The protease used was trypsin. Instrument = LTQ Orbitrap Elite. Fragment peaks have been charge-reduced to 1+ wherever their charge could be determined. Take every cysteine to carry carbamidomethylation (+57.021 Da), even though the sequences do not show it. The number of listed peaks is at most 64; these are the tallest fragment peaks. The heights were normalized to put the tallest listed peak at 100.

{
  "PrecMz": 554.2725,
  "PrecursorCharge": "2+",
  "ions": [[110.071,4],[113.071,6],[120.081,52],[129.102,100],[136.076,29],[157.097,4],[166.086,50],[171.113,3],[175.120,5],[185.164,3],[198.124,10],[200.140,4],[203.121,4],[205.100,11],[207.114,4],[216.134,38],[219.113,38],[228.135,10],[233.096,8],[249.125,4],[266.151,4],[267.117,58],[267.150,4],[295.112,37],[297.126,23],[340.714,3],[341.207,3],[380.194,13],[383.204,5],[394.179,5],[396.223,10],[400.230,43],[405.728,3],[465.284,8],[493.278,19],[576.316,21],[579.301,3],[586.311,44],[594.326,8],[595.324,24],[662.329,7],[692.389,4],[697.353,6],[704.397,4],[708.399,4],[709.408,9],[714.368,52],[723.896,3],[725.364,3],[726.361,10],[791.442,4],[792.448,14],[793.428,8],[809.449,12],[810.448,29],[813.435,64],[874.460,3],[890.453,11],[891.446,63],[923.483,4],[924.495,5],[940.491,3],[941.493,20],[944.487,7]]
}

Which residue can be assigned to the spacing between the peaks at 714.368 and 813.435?
The spacing comes out at 99.067. That corresponds to valine (V), residue mass 99.068.

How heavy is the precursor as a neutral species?
By the relation M = (m/z − 1.00728) × 2, M is 1106.530 Da.

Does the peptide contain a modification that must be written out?
No, none.

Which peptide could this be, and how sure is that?
YMVQWPGAR
Reliability: 99%

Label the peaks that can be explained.
  813.435 y7
  267.117 a2
  714.368 y6
  586.311 y5
  400.230 y4
  295.112 b2
  136.076 imm. Y
  944.487 y8
  175.120 y1
  383.204 y4-NH3
  394.179 b3

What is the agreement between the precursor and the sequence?
Computed m/z 554.2738, giving -2.4 ppm error.

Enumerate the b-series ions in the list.
b2 and b3.

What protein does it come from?
Constitutive coactivator of PPAR-gamma-like protein 1 (FAM120A, Q9NZB2), residues 721 to 729.